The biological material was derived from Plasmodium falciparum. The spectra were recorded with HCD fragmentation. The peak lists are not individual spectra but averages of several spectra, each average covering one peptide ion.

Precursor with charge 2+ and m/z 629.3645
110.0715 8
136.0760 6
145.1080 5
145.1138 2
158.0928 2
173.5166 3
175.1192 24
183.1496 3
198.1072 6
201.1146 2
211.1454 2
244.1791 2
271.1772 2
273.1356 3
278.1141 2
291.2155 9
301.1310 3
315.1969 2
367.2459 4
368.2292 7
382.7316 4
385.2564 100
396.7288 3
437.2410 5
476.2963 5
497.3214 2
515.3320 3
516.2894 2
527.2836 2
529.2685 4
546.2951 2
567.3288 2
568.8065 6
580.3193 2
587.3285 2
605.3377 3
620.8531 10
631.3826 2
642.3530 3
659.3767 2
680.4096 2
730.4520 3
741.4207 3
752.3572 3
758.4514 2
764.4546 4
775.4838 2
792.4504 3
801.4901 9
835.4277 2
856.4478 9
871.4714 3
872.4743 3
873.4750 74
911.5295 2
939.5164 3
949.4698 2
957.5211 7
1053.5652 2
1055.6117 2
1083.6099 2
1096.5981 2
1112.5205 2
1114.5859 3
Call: (+144.10)-RGGMIVDPLR, probability 0.99
PTMs: an iTRAQ 4-plex tag on the N-terminus
Monoisotopic mass: 1256.7145 Da
Intensity explained: 69%
Bond coverage: 6 of 9
Marked peaks:
y3	385.2564
b7	873.4750
y1	175.1192
parent-NH3(2+)	620.8531
b7-NH3	856.4478
y3-NH3	368.2292
y9	957.5211
whole tag	145.1080
b7(2+)	437.2410
b4-NH3	529.2685
y3-H2O	367.2459
b5-NH3	642.3530
PL-CO internal	183.1496
a6	730.4520
y9-H2O	939.5164
b6-NH3	741.4207
y1-NH3	158.0928
PL internal	211.1454
b6	758.4514
b9	1083.6099
b5	659.3767
y2-NH3	271.1772
b4	546.2951
a5	631.3826
a9	1055.6117